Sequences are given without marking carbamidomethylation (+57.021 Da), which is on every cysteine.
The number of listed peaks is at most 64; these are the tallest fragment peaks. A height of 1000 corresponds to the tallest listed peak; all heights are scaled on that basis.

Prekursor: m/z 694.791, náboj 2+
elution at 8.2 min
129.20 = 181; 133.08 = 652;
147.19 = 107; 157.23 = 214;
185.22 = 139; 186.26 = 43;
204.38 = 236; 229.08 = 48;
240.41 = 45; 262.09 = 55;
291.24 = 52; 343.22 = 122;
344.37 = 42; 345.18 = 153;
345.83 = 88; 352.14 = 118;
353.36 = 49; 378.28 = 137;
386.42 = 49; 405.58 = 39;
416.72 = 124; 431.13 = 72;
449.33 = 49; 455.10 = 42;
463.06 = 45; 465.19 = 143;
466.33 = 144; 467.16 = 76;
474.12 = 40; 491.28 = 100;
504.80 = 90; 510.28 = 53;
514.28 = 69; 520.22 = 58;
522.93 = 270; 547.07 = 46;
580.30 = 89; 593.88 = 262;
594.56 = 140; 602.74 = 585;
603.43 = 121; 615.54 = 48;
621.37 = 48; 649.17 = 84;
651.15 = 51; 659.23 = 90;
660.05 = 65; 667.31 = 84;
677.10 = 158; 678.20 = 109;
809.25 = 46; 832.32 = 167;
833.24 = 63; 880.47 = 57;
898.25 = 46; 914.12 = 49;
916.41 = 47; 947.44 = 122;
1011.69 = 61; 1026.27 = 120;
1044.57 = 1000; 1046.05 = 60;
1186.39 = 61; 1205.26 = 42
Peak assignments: y1 +K (147.19); y2 +G (204.38); y3 +S (291.24); y4 +S (378.28); y6 +SD (580.30); y8 +HD (832.32); y8++ (416.72); y9 +D (947.44); y10 +P (1044.57); y10++ (522.93); y11++ +C (602.74); b2 +AL (185.22); b3 +C (345.18); b7 (809.25); y1-H2O (129.20); a2 (157.23); y8 iso1 (833.24)
Potential peptides: {"ALCPDHDSDSSGK": "99%"}
Modified residues: only the fixed ones
Monoisotopic mass: 1387.5674 Da
Explained intensity: 47%
Bonds covered: 9 of 12
Source protein: Zinc transporter ZIP6 (SLC39A6, Q13433)
Protein positions: 144-156
Stretches of unproven order: A1-L2, H6-D7, S8-D9

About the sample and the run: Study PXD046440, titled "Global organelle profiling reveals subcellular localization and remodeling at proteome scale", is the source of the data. Species listed for the study: Homo sapiens and Human coronavirus OC43. Sample details: strain: HEK293; material: cells. Digest: trypsin. The spectra come from Orbitrap Fusion Lumos, and fragmentation was by HCD. The fragment scans are low resolution (about ±0.5 m/z).